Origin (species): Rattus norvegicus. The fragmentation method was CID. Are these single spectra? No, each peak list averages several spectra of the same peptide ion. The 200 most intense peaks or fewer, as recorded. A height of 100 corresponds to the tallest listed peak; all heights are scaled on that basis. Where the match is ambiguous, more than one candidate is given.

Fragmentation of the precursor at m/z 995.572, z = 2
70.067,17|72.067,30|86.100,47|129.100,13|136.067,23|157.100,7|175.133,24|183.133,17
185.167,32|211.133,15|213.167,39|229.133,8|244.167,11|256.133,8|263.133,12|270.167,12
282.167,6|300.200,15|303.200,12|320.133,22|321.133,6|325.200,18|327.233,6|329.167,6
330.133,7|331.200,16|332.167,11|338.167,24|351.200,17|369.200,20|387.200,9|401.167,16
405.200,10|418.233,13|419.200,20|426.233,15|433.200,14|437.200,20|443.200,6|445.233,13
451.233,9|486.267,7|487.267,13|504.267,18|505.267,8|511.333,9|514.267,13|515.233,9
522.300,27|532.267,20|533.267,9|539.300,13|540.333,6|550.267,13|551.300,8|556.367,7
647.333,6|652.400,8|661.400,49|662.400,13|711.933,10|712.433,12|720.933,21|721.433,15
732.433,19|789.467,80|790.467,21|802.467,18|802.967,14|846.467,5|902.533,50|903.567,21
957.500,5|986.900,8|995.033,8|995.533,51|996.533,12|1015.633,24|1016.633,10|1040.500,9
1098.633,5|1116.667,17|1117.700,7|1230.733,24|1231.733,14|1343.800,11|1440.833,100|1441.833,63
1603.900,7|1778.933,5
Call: VLSSYPINTLLGAPLIYR, 0.99
Modified residues: none
Molecular formula: C94H152N22O25
Calculated monoisotopic mass: 1989.1299 Da
Share of listed intensity explained: 51%
Bonds covered: 12 of 17
Taxon: Rattus norvegicus
Fragment ions: 70.067 imm. P | 185.167 a2 | 213.167 b2 | 300.200 b3 | 369.200 b4-H2O | 426.233 int(PINT) | 532.267 b5-H2O | 533.267 b5-H2O isotope | 550.267 b5 | 647.333 b6 | 652.400 int(PINTLL) | 661.400 y5 | 662.400 y5 isotope | 711.933 y13-H2O 2+ | 712.433 y13-NH3 2+ | 720.933 y13 2+ | 721.433 y13 2+ isotope | 732.433 y6 | 789.467 y7 | 790.467 y7 isotope | 802.467 y14 2+ | 802.967 y14 2+ isotope | 902.533 y8 | 957.500 b9-H2O | 1015.633 y9 | 1016.633 y9 isotope | 1098.633 y10-H2O | 1116.667 y10 | 1230.733 y11 | 1231.733 y11 isotope | 1343.800 y12 | 1440.833 y13 | 1441.833 y13 isotope | 1603.900 y14